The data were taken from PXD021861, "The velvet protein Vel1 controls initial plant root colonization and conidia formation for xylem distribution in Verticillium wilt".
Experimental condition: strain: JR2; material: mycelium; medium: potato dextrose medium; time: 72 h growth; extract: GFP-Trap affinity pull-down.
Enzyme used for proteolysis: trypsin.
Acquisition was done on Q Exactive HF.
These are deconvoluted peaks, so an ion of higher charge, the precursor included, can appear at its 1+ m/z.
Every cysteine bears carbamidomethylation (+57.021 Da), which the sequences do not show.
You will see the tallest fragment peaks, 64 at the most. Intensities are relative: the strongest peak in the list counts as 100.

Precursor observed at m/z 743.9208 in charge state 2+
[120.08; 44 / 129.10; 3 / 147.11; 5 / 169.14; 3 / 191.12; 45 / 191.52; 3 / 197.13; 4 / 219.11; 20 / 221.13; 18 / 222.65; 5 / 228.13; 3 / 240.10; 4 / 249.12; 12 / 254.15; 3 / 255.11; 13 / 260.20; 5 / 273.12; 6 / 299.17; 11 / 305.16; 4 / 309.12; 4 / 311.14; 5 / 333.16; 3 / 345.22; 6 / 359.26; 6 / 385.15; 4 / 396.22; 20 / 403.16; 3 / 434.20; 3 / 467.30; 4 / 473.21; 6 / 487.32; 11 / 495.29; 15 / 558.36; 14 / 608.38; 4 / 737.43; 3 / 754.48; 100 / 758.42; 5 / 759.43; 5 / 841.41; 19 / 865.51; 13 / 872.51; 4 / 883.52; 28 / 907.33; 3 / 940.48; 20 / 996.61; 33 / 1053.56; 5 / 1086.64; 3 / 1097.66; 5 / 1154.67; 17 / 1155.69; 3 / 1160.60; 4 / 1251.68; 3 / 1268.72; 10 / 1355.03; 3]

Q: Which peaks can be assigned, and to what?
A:
- 147.11: y1
- 260.20: y2
- 359.26: y3
- 487.32: y4
- 558.36: y5
- 754.48: y7
- 883.52: y8
- 996.61: y9
- 1097.66: y10
- 1154.67: y11
- 1268.72: y12
- 219.11: b2
- 333.16: b3
- 129.10: y1-H2O
- 865.51: y8-H2O
- 1251.68: y12-NH3
- 473.21: b5-H2O
- 191.12: a2
- 305.16: a3
- 169.14: int. PV-CO
- 197.13: int. PV
- 228.13: int. QV
- 255.11: int. NGT-H2O
- 273.12: int. NGT
- 299.17: int. VAQ
- 396.22: int. PVAQ
- 495.29: int. PVAQV
- 608.38: int. PVAQVL
- 120.08: imm F

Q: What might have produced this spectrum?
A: AFNGTLEPVAQVLK
Confidence in the match: 0.90

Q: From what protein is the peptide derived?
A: non-chaperonin molecular chaperone ATPase (VDGE_30176, A0A444RR53), residues 313 to 326 (shared; other genes: 1).

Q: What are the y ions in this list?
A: y1, y2, y3, y4, y5, y7, y8, y9, y10, y11 and y12.

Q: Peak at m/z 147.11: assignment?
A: The peak at m/z 147.11 is the ion y1, which here means the last residue (K), charge 1+.